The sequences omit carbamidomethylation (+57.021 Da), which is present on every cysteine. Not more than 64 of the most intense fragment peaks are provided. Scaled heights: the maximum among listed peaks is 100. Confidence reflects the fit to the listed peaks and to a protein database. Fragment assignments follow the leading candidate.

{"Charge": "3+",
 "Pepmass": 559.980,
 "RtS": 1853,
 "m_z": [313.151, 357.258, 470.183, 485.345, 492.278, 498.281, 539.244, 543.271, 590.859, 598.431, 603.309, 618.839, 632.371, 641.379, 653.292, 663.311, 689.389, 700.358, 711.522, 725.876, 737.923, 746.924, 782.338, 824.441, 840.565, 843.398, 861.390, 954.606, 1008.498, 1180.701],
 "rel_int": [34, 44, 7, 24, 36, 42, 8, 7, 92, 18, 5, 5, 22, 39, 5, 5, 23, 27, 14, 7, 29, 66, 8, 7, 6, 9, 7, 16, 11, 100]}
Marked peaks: {"357.258": "y(3) +PLK", "485.345": "y(4) +K", "598.431": "y(5) +L", "711.522": "y(6) +L", "840.565": "y(7) +E", "954.606": "y(8) +N", "1180.701": "y(10) +PE", "590.859": "y(10)(2+)", "641.379": "y(11)(2+) +T", "746.924": "y(13)(2+) +PN", "632.371": "y(11)-18(2+)", "689.389": "y(12)-18(2+)", "737.923": "y(13)-18(2+)", "313.151": "internal-PNT", "653.292": "internal-PNTPEN"}
Leading candidate: ANPNTPENELLKPLK - 99%
Formula: C74H124N20O24 | Theoretical neutral mass: 1676.9097 Da | Intensity explained: 73% | Cleavages seen: 9 of 14

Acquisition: Sample species: Arabidopsis thaliana. The sample: strain: Col-0; time: 2.5 weeks growth; medium: soil, 16 hour photoperiod. enzyme=trypsin. For these measurements the instrument was Q Exactive.